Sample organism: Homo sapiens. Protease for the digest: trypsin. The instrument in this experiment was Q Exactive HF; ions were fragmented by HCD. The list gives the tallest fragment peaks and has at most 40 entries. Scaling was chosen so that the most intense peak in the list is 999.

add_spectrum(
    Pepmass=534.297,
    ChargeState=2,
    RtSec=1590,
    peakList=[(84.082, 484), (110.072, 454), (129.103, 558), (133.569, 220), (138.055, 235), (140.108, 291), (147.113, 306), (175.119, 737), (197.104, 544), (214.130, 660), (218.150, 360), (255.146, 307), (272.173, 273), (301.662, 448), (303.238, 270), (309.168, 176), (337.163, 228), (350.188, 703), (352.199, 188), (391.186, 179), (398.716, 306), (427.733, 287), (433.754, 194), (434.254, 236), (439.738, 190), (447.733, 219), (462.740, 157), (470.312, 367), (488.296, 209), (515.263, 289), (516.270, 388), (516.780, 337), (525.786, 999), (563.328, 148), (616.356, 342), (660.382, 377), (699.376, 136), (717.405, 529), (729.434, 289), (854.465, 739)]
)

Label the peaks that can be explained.
y1 175.119
y2 272.173
y5 563.328
y6 660.382
y7 717.405
y8 854.465
y8 2+ 427.733
b2 214.130
b6 2+ 301.662
b7 699.376
b7 2+ 350.188
b8 2+ 398.716
y2-NH3 255.146
y3-NH3 352.199
b2-NH3 197.104
b4-NH3 391.186
prec-NH3 2+ 525.786
imm(H) 110.072

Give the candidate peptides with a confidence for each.
1) GRHGPPPPPR, 0.99

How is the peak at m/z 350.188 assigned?
m/z 350.188, ion b7 2+, the first 7 residues (GRHGPPP), charge 2+.

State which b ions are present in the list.
b2, b6, b7 and b8.

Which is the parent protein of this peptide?
RNA binding motif protein, X-linked-like-1 (RBMXL1, Q96E39), residues 92 to 101.

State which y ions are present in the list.
y1, y2, y5, y6, y7 and y8.